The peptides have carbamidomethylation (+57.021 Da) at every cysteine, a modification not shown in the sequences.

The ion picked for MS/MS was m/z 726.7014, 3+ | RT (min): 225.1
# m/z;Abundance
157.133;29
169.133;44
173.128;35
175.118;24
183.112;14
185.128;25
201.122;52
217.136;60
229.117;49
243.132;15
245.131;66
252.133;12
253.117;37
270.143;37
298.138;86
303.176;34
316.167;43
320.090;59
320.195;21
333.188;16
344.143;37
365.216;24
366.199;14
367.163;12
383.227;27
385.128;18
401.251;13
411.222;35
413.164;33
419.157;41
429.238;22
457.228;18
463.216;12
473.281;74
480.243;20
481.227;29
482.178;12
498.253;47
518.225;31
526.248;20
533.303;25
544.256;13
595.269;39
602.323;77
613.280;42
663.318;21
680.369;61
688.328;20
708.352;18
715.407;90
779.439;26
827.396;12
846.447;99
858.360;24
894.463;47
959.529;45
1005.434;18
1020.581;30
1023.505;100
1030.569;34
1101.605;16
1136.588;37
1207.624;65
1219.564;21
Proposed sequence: DGM(+15.99)VVGLGSGSTAALMIEGLGAR [0.99]
Elemental formula: C90H156N26O32S2 | Monoisotopic mass: 2177.0820 Da | Precursor mass error: +0.2 ppm | Matched intensity: 31% | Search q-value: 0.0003 | Precursor neutral mass: 2177.082 Da
What each peak is:
mz,ion
846.447,y8
715.407,y7
602.323,y6
473.281,y5
320.090,b3
959.529,y9
316.167,int. ALM
419.157,b4
1030.569,y10
303.176,y3
518.225,b5
175.118,y1
1219.564,b14
688.328,b7
1101.605,y11

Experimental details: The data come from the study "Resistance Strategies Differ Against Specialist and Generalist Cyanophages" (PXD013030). Conditions of this sample: organism: Synechococcus; treatment: cyanophage infection. For digestion, trypsin was used. For these measurements the instrument was Q Exactive and fragmentation was done by HCD.